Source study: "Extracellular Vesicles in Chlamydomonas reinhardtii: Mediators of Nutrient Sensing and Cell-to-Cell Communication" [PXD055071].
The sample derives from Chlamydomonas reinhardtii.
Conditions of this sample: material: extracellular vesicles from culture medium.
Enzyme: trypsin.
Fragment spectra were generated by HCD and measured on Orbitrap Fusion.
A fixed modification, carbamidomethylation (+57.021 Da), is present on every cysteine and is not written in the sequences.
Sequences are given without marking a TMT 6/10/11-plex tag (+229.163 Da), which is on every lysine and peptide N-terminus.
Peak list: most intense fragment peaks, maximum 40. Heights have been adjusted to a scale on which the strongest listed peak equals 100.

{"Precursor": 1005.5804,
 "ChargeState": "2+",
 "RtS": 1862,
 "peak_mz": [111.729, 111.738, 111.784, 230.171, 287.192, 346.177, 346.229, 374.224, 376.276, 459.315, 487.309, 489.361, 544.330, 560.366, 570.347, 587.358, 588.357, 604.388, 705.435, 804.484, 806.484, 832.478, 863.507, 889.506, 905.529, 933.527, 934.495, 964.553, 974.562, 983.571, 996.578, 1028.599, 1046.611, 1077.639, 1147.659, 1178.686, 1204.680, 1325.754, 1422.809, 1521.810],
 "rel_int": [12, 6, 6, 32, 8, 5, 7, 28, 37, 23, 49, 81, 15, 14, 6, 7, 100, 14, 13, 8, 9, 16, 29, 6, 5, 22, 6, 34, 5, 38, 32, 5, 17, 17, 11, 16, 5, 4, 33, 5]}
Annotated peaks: 376.276 y1 +K | 489.361 y2 +I | 604.388 y3 +D | 705.435 y4 +T | 806.484 y5 +T | 863.507 y6 +G | 964.553 y7 +T | 1077.639 y8 +L | 1178.686 y9 +T | 1325.754 y10 +F | 1422.809 y11 +P | 287.192 b1 +G | 374.224 b2 +S | 487.309 b3 +I | 588.357 b4 +T | 832.478 b6 +PF | 933.527 b7 +T | 1046.611 b8 +L | 1147.659 b9 +T | 1204.680 b10 +G | 1521.810 b13 +TTD | 587.358 y3-NH3 | 570.347 b4-H2O | 1028.599 b8-H2O | 346.229 a2 | 459.315 a3 | 804.484 a6 | 905.529 a7 | 996.578 prec-H2O++ | 346.177 int(TPF) | 230.171 whole tag
Proposed sequence: GSITPFTLTGTTDIK
Confidence: very high, 99%
Modifications: only the fixed ones
Theoretical neutral mass: 2009.1451 Da
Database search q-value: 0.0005
Protein match: Pherophorin-C3 protein (CHLRE_06g278162v5, Q3HTK4)
Protein positions: 355-369
Protein's organism: Chlamydomonas reinhardtii